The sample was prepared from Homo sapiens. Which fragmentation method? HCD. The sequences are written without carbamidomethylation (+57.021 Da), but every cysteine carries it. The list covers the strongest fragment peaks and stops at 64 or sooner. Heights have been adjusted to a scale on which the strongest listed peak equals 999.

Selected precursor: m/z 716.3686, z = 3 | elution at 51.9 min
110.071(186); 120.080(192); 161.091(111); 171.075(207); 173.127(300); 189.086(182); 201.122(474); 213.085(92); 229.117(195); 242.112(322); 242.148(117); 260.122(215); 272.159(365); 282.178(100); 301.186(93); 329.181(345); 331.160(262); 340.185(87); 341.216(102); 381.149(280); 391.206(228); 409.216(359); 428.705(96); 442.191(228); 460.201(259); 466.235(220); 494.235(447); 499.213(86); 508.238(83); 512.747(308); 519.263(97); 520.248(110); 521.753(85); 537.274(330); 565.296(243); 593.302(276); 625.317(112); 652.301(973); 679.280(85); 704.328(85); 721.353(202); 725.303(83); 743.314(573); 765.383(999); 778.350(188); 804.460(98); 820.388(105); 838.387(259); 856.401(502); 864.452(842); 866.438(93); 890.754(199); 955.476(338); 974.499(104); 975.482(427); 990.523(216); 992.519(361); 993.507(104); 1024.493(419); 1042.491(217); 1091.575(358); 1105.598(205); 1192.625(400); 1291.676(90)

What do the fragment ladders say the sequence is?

For the precursor at m/z 716.3686 in charge state 3+, the neutral mass is 2146.084 Da.

y ladder, read from the C-terminal end, beginning with water plus a proton (19.018):
y ion 272.159: +253.141 = possibly P + R
y ion 409.216: +137.057 = H
y ion 537.274: +128.058 = Q
y ion 652.301: +115.027 = D
y ion 765.383: +113.082 = L/I
y ion 864.452: +99.069 = V
y ion 992.519: +128.067 = Q
y ion 1105.598: +113.079 = L/I
y ion 1192.625: +87.027 = S
y ion 1291.676: +99.051 = V
Delta mass, final y ion to intact peptide (MH+): 855.42 = a stretch of undetermined residues

b series, read from the N-terminus, starting from a proton (1.007):
b2 189.086: +188.079 = possibly G + M, or S + T
b3 260.122: +71.036 = A
b4 331.160: +71.038 = A
b5 460.201: +129.041 = E
b ion 743.314: +283.113 = possibly P + W
b ion 856.401: +113.087 = L/I
b ion 955.476: +99.075 = V
b ion 1042.491: +87.015 = S

These singly charged ions give only part of the sequence: [gap 188.079]AAE[gap 283.113]LVSLQVLDQH[gap 253.141]. Leu and Ile weigh the same, so both are written L.

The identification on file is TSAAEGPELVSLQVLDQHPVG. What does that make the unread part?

The gap of 188.079 is TS, calculated 188.080.
The gap of 283.113 is GPE, calculated 283.117.
The gap of 253.141 is PVG, calculated 253.143.
The whole peptide comes to 2146.091 Da, against 2146.084 measured.

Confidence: 0.99
Labelled peaks:
765.383,y7
652.301,y6
864.452,y8
743.314,b8
856.401,b9
201.122,internal-SL
494.235,internal-LDQH
975.482,y9-NH3
1024.493,b11-H2O
1192.625,y11
272.159,y3
992.519,y9
409.216,y4
329.181,internal-SLQ
955.476,b10
537.274,y5
242.112,b3-H2O
173.127,internal-SL-CO
381.149,internal-DQH
331.160,b4
460.201,b5
838.387,b9-H2O
442.191,b5-H2O
391.206,y4-H2O
1042.491,b11
260.122,b3
171.075,b2-H2O
1105.598,y10
229.117,internal-LD
110.071,imm H
189.086,b2
242.148,internal-LQ
161.091,a2
520.248,y5-NH3
974.499,y9-H2O
341.216,internal-LQV
1291.676,y12
340.185,internal-PEL
499.213,b6-H2O
725.303,b8-H2O